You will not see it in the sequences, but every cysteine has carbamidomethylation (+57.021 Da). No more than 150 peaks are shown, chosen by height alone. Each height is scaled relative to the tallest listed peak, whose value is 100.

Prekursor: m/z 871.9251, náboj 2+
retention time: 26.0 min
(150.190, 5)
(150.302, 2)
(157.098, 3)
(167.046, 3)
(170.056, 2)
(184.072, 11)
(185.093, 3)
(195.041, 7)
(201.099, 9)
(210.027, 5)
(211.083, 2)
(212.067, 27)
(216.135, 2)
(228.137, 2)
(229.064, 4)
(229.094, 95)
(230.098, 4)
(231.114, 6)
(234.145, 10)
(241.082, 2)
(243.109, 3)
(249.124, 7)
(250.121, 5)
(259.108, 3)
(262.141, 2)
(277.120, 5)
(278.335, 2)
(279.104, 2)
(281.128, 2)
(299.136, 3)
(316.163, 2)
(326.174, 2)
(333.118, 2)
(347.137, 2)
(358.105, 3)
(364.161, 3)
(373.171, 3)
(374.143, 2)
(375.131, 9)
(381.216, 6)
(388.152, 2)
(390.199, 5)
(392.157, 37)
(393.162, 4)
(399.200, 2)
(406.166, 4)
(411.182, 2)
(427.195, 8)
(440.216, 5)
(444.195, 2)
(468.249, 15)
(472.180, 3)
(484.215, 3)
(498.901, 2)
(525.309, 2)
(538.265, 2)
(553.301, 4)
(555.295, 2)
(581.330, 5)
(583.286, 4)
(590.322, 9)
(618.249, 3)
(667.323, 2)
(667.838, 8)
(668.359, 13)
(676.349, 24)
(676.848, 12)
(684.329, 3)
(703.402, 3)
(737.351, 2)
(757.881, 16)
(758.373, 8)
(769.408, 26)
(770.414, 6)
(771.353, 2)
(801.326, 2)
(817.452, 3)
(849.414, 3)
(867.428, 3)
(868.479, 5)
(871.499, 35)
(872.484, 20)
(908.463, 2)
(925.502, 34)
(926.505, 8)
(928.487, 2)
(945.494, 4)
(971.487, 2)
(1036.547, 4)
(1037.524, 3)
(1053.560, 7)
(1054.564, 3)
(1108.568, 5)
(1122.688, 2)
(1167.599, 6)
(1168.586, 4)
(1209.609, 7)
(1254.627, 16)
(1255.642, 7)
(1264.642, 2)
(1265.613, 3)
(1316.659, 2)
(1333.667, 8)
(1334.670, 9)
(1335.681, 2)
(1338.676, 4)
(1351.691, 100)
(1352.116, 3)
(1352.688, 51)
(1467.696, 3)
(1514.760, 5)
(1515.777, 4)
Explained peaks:
y2 +SK: 234.145
y3 +F: 381.216
y4 +S: 468.249
y5 +L: 581.330
y6 +S: 668.359
y7 +T: 769.408
y8 +V: 868.479
y9 +G: 925.502
y10 +Q: 1053.560
y11 +N: 1167.599
y12 +S: 1254.627
y13 +P: 1351.691
y13++: 676.349
y14 +Y: 1514.760
y14++: 757.881
b2 +NN: 229.094
b3 +Y: 392.157
y2-H2O: 216.135
y13-H2O: 1333.667
y13-NH3: 1334.670
y13-NH3++: 667.838
b2-H2O: 211.083
b2-NH3: 212.067
b3-H2O: 374.143
b3-NH3: 375.131
b4-NH3: 472.180
b7-NH3: 801.326
a2: 201.099
a3: 364.161
int(GV): 157.098
int(PS): 185.093
int(NQ): 243.109
int(PSN): 299.136
int(NQGV): 399.200
int(PSNQ): 427.195
int(PSNQG): 484.215
int(PSNQGV): 583.286
b2 iso1: 230.098
b3 iso1: 393.162
y13++ iso1: 676.848
y7 iso1: 770.414
y9 iso1: 926.505
y10 iso1: 1054.564
y13-NH3 iso1: 1335.681
y13 iso1: 1352.688
Candidate peptides:
- NNYPSNQGVTSLSFSK (near certain, 99%)
Mods: none | Theoretical neutral mass: 1741.8271 Da | Bonds covered: 13 of 15 | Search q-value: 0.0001 | Precursor neutral mass: 1741.836 Da | Residues whose order the peaks leave open: S15-K16

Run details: Conditions of this sample: organism: Plasmodium falciparum; strain: NF54; extract: streptavidin pull-down of biotinylated proteins; method: nanoLC-MS/MS Orbitrap Exploris 480 DDA positive mode. Protein cleavage by trypsin. Fragmentation | HCD.